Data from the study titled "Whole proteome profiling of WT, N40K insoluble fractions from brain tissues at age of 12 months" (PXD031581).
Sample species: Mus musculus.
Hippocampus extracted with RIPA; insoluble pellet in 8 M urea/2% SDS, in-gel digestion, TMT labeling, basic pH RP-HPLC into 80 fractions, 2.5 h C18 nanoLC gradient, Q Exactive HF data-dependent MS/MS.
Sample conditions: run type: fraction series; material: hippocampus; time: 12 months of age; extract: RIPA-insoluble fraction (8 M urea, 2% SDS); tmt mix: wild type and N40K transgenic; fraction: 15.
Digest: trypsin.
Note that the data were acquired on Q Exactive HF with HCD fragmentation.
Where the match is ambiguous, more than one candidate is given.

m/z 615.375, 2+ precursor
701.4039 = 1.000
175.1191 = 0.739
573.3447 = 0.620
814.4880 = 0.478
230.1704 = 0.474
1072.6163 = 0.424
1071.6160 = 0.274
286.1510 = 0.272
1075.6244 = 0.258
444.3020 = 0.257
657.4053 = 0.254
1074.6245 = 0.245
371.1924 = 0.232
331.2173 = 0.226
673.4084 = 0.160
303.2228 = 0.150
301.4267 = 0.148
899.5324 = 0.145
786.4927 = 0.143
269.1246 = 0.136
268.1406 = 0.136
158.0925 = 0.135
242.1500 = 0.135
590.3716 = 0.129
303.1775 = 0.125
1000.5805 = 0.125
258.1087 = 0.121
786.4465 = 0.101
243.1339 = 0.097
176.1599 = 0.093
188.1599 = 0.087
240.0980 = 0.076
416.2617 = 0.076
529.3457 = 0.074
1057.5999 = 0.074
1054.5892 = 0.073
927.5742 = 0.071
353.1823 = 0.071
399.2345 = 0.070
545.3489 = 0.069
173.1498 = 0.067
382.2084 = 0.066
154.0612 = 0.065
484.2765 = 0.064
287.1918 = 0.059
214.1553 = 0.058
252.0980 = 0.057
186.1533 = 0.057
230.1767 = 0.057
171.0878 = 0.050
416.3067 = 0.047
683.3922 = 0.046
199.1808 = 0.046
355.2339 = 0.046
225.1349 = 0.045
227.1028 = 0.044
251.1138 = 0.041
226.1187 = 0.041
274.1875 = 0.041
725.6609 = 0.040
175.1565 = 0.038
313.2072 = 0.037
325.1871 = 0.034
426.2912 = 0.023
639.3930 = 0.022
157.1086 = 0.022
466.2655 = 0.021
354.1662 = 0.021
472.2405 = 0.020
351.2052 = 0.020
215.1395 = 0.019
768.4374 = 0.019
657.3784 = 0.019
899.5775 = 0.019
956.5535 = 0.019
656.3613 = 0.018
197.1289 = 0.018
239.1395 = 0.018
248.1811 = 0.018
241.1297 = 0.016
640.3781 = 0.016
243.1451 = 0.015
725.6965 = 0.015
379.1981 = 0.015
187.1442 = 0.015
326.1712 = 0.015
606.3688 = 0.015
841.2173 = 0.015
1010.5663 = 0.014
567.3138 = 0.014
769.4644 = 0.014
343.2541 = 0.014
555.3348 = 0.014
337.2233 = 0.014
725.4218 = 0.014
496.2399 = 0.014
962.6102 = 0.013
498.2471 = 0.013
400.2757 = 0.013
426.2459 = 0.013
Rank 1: [TMT6plex]-TLEQLIQR 99%
Modifications: a TMT 6/10/11-plex tag on the N-terminus; Elemental formula: C51[13C]4H97N14[15N]O16; Calculated mass: 1228.7342 Da; Explained intensity: 66%; Backbone bonds with an ion: 7 of 7; From protein: Activity-regulated cytoskeleton-associated protein (Arc, Q9WV31); Residues: 344-351; Organism: Mus musculus; Order taken from the database: none
Annotated peaks: 701.40 b(4)+, 175.12 y(1)+, 573.34 b(3)+, 814.49 b(5)+, 230.17 intact tag, 286.15 y(2)-NH3+, 444.30 b(2)+, 657.41 y(5)+, 371.19 LEQ internal, 331.22 b(1)+, 673.41 a(4)+, 303.22 a(1)+, 899.53 y(7)+, 786.49 a(5)+, 158.09 y(1)-NH3+, 242.15 QL internal, 303.18 y(2)+, 258.11 EQ internal, 786.45 y(6)+, 243.13 LE internal, 240.10 EQ-H2O internal, 416.26 y(3)+, 529.35 y(4)+, 927.57 b(6)+, 353.18 LEQ-H2O internal, 399.23 y(3)-NH3+, 545.35 a(3)+, 484.28 LEQL internal, 214.16 QL-CO internal, 416.31 a(2)+, 683.39 b(4)-H2O+, 355.23 QLI internal, 426.29 b(2)-H2O+, 157.11 y(1)-H2O+, 215.14 LE-CO internal, 768.44 y(6)-H2O+, 899.58 a(6)+, 640.38 y(5)-NH3+, 606.37 parent-H2O++, 555.33 b(3)-H2O+